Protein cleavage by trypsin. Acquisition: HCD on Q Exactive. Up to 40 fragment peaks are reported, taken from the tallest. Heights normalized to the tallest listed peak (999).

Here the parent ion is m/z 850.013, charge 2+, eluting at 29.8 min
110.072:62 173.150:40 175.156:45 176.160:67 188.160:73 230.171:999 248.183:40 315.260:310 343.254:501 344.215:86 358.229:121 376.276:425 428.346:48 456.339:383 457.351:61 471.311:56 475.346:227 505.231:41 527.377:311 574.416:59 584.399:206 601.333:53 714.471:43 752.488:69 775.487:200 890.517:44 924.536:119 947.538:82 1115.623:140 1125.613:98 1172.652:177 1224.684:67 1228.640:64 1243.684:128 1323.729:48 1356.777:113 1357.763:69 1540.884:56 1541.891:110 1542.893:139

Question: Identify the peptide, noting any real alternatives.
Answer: (tmt)-ILAGPAGDSNVVK(tmt), 99%

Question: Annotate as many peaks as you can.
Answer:
m/z 230.171: intact tag
m/z 315.260: a1
m/z 343.254: b1
m/z 376.276: y1
m/z 428.346: a2
m/z 456.339: b2
m/z 475.346: y2
m/z 527.377: b3
m/z 574.416: y3
m/z 584.399: b4
m/z 752.488: b6
m/z 775.487: y5
m/z 890.517: y6
m/z 924.536: b8
m/z 947.538: y7
m/z 1115.623: y9
m/z 1125.613: b10
m/z 1172.652: y10
m/z 1224.684: b11
m/z 1243.684: y11
m/z 1356.777: y12

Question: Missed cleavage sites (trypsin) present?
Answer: None.

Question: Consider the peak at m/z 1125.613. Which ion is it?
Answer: It is b10 at m/z 1125.613: the first 10 residues (ILAGPAGDSN), charge 1+.

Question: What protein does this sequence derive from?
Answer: von Willebrand factor (VWF, P04275), residues 1838 to 1850.